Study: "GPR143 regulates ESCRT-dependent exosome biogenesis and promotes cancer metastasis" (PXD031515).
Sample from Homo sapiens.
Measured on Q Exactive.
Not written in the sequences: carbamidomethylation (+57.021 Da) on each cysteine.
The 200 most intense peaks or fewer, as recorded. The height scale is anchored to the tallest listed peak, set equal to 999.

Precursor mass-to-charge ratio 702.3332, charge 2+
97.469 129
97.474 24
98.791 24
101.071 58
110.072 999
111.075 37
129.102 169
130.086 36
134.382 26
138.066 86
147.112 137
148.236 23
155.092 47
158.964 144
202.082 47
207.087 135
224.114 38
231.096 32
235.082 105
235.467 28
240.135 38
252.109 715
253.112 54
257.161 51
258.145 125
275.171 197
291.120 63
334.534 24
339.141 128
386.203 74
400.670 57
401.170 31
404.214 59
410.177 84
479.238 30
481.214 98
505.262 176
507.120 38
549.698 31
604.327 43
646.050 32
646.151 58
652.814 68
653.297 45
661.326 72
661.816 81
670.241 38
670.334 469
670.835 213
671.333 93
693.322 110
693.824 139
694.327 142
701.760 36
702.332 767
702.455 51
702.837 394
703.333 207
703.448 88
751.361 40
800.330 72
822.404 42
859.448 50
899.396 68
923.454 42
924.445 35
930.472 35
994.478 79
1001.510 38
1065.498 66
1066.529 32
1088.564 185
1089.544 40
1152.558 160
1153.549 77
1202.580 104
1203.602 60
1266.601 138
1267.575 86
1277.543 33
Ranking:
  HNSAATAM(+15.99)VTEQK, 0.99
Modifications: oxidation on M8
Molecular formula: C56H94N18O22S
Theoretical neutral mass: 1402.6511 Da
Bond coverage: 12 of 12
Species: Homo sapiens
Order taken from the database: none
What each peak is:
mz,ion
147.112,y1
275.171,y2
404.214,y3
505.262,y4
604.327,y5
751.361,y6
822.404,y7
923.454,y8
994.478,y9
1152.558,y11
1266.601,y12
252.109,b2
339.141,b3
410.177,b4
481.214,b5
653.297,b7
800.330,b8
400.670,b8++
899.396,b9
129.102,y1-H2O
130.086,y1-NH3
257.161,y2-H2O
258.145,y2-NH3
386.203,y3-H2O
859.448,y8-CH4SO
1001.510,y10-CH4SO
1088.564,y11-CH4SO
235.082,b2-NH3
1065.498,b11-CH4SO
224.114,a2
670.334,prec-CH4SO++
693.322,prec-H2O++
693.824,prec-NH3++
702.332,prec++
202.082,NS internal
231.096,TE internal
101.071,imm Q
110.072,imm H
111.075,imm H iso1
253.112,b2 iso1
401.170,b8++ iso1
670.835,prec-CH4SO++ iso1
671.333,prec-CH4SO++ iso2
694.327,prec-NH3++ iso1
702.837,prec++ iso1
703.333,prec++ iso2
924.445,y8 iso1
1153.549,y11 iso1